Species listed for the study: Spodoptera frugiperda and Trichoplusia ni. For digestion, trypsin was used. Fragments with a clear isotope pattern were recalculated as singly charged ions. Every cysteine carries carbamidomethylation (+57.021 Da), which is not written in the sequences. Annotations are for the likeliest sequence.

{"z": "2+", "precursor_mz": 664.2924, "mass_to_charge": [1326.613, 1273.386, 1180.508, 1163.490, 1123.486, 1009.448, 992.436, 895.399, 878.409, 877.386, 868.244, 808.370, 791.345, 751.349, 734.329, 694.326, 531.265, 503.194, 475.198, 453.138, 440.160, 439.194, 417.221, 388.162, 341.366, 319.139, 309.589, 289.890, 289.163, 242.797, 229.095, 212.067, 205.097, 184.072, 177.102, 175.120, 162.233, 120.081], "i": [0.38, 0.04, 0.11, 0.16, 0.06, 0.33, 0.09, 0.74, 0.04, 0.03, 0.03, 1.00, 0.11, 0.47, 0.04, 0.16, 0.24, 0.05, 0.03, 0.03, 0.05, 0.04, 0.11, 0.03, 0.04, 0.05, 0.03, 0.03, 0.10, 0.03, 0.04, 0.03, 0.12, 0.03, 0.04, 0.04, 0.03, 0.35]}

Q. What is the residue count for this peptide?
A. 12 residues.

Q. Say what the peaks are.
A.
m/z 175.12: y1 +R
m/z 289.16: y2 +N
m/z 417.22: y3 +Q
m/z 531.27: y4 +N
m/z 694.33: y5 +Y
m/z 751.35: y6 +G
m/z 808.37: y7 +G
m/z 895.40: y8 +S
m/z 1009.45: y9 +N
m/z 1123.49: y10 +N
m/z 1180.51: y11 +G
m/z 205.10: b2 +FG
m/z 319.14: b3 +N
m/z 734.33: y6-NH3
m/z 791.35: y7-NH3
m/z 877.39: y8-H2O
m/z 439.19: y8-H2O++
m/z 1163.49: y11-NH3
m/z 503.19: b5-NH3
m/z 177.10: a2
m/z 229.10: int. NN
m/z 120.08: imm. F

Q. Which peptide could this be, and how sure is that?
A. FGNNSGGYNQNR (prob. 0.99)

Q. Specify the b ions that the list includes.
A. b2 and b3.

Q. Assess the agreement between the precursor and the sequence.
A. The computed m/z is 664.2923; the error is therefore +0.1 ppm.

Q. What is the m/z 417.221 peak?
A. The identity of the m/z 417.221 peak is y3: the last 3 residues (QNR), charge 1+.